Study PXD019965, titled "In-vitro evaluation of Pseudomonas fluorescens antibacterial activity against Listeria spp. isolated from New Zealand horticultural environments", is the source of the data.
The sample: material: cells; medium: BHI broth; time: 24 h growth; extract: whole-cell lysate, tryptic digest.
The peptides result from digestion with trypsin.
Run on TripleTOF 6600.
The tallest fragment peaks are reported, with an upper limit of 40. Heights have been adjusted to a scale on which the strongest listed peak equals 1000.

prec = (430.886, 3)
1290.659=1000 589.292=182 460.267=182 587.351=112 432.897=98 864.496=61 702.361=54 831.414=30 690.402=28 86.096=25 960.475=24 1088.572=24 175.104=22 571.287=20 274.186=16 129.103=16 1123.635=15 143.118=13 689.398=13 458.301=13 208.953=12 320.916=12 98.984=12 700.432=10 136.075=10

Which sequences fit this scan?
AMKEELEWVR (99%)

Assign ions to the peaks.
86.096: L/I immonium, 274.186: y2, 460.267: y3, 960.475: y7, 1088.572: y8

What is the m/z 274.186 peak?
At m/z 274.186: y2, corresponding to the last 2 residues (VR), charge 1+.

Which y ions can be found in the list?
y2, y3, y7 and y8.

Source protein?
Energy-dependent translational throttle protein EttA (ettA, A0A5E6SVK7), residues 277 to 286 (shared; other genes: 2).

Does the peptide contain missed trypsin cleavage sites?
1, located after K3.